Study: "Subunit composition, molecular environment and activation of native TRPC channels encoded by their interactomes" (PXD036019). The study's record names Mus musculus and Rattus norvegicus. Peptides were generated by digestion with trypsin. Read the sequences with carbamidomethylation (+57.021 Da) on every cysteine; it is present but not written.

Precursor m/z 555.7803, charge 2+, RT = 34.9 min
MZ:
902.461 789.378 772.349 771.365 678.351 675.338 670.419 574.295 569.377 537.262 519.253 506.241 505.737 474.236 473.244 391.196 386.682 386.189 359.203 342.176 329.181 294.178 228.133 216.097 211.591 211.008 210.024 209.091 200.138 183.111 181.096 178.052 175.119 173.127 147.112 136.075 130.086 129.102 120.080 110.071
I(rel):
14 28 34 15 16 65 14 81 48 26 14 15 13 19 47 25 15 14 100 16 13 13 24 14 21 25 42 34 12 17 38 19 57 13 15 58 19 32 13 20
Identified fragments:
175.119  y1 +R
359.203  y3 +PS
473.244  y4 +N
574.295  y5 +T
675.338  y6 +T
789.378  y7 +N
902.461  y8 +L
209.091  b2 +(-17.03)-QP
537.262  b5 +LNT
342.176  y3-NH3
771.365  y7-H2O
772.349  y7-NH3
386.189  y7-H2O++
386.682  y7-NH3++
519.253  b5-H2O
181.096  a2
294.178  a3
200.138  int. LN-CO
216.097  int. NT
228.133  int. LN
329.181  int. LNT
Sequence: (-17.03)-QPLNTTNPSR 99%
PTMs: cyclisation to pyroglutamate on the N-terminus; Precursor mass error: -0.4 ppm; Intensity explained: 60%; Bond coverage: 7 of 9; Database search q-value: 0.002; Protein: Microtubule-associated protein 1S (Map1s, Q8C052); Protein positions: 767-776; Taxon: Mus musculus; Observed mass: 1109.546 Da